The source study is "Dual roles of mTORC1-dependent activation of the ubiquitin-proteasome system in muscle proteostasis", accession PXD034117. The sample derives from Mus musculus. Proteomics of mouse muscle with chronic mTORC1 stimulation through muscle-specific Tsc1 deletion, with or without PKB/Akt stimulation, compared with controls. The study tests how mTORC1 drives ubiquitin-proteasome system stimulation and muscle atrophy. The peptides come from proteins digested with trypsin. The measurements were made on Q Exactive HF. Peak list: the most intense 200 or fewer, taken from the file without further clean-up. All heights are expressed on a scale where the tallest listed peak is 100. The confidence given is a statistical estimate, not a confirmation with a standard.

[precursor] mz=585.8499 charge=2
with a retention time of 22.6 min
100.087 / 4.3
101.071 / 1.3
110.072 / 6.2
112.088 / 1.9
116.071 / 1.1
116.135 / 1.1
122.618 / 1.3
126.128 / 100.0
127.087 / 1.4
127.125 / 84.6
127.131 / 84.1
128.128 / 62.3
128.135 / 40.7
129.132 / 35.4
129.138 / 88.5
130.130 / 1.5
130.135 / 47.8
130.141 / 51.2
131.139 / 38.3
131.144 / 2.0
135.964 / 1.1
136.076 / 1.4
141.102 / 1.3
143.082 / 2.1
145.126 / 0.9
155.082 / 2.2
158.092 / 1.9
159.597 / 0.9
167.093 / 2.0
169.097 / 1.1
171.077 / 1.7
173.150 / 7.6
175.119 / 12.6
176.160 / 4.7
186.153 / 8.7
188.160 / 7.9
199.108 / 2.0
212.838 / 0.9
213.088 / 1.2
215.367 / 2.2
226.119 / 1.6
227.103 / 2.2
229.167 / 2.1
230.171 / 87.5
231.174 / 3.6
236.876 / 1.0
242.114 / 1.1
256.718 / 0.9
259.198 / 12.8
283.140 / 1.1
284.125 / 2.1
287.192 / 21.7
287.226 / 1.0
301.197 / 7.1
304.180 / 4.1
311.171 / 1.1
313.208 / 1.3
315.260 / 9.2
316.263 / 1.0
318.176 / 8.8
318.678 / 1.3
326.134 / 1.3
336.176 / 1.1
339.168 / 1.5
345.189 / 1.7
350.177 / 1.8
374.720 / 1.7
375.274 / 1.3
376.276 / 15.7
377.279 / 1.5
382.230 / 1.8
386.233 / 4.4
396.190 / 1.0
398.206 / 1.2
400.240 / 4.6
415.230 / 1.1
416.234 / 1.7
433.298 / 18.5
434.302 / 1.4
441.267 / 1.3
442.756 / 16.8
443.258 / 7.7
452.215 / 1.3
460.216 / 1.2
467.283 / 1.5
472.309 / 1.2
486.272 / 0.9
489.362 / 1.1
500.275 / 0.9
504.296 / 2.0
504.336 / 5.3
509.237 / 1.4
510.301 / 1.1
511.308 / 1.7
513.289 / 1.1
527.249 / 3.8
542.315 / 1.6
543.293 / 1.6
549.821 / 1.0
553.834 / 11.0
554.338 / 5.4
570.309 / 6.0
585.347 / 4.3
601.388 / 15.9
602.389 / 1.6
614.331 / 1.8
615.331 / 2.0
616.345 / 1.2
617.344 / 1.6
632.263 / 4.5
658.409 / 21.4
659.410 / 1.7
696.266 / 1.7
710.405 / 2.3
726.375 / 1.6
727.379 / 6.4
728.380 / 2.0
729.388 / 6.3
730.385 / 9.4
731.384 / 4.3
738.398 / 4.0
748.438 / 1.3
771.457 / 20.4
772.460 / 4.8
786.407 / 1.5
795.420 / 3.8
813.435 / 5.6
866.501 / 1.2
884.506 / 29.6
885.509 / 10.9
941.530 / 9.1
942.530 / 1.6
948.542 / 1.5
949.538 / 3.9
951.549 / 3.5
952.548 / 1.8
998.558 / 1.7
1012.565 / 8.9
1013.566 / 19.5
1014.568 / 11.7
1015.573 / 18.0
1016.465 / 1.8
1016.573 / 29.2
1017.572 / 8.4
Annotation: 376.28 y1 +K[TMT6plex]; 433.30 y2 +G; 504.34 y3 +A; 601.39 y4 +P; 301.20 y4(2+); 658.41 y5 +G; 884.51 y7 +PE; 442.76 y7(2+); 287.19 b1 +[TMT6plex]-G; 513.29 b3 +PE; 570.31 b4 +G; 738.40 b6 +PA; 795.42 b7 +G; 866.50 y7-18; 259.20 a1; 542.32 a4; 710.41 a6; 226.12 internal GPA; 283.14 internal GPAG; 284.13 internal PEG; 452.22 internal PEGPA; 509.24 internal PEGPAG; 230.17 cleaved tag; 126.13 reporter; 127.13 reporter; 127.13 reporter; 128.13 reporter; 128.14 reporter; 129.13 reporter; 129.14 reporter; 130.13 reporter; 130.14 reporter; 130.14 reporter; 131.14 reporter; 131.14 reporter; 231.17 cleaved tag isotope; 377.28 y1 isotope; 434.30 y2 isotope; 443.26 y7(2+) isotope; 602.39 y4 isotope; 659.41 y5 isotope; 885.51 y7 isotope
Possible peptides: {"[TMT6plex]-GPEGPAGK[TMT6plex]": "leaning", "[TMT6plex]-GPEGAPGK[TMT6plex]": "doubtful"}
The peaks leave doubt about the order of one residue pair.
Precursor neutral mass: 1169.685 Da